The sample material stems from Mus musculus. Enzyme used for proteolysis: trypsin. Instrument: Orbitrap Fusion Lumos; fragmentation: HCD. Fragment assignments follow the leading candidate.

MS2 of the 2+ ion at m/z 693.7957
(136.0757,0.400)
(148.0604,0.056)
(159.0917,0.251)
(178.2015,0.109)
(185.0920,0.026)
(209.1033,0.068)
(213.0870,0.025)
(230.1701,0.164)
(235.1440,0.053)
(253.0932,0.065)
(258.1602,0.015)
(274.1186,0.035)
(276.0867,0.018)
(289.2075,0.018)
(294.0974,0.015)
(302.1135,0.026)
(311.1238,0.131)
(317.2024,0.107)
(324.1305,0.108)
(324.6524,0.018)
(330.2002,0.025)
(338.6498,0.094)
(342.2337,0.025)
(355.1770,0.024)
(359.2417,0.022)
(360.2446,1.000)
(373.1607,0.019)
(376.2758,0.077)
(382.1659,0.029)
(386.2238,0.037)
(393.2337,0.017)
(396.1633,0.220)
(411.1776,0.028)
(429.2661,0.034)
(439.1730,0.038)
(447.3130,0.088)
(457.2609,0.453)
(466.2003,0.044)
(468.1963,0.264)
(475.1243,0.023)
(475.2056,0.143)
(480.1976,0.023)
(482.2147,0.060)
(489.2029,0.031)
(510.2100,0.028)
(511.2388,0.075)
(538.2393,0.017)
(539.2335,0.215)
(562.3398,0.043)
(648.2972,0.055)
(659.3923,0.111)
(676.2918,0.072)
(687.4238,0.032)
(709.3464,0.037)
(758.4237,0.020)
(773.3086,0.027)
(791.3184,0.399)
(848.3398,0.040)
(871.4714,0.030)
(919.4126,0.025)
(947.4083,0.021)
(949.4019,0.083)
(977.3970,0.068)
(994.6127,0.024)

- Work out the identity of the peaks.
  136.0757 imm. Y, 148.0604 y1, 159.0917 imm. W, 209.1033 int. AH, 230.1701 cleaved tag, 253.0932 int. HD, 274.1186 int. DW-CO, 289.2075 a1, 302.1135 int. DW, 311.1238 y2, 317.2024 b1, 324.1305 int. AHD, 338.6498 b4^2, 396.1633 b5^2, 439.1730 int. HDW, 468.1963 b2, 475.1243 int. C(triox)AHD, 480.1976 b6-H2O^2, 489.2029 b6^2, 510.2100 int. AHDW, 511.2388 a3, 538.2393 int. HDWV, 539.2335 b3, 648.2972 a4, 676.2918 b4, 773.3086 b5-H2O, 791.3184 b5, 949.4019 a6, 977.3970 b6

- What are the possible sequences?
  (tmt)-SC(triox)AHDWVYE
ID confidence: probable
Lower-ranked matches: n/a

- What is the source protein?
  Nucleoside diphosphate kinase B (Nme2, Q01768), residues 144 to 152; number of other genes with the same peptide: 1.

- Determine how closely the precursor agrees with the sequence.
  The theoretical m/z is 693.7953, which gives an error of +0.6 ppm.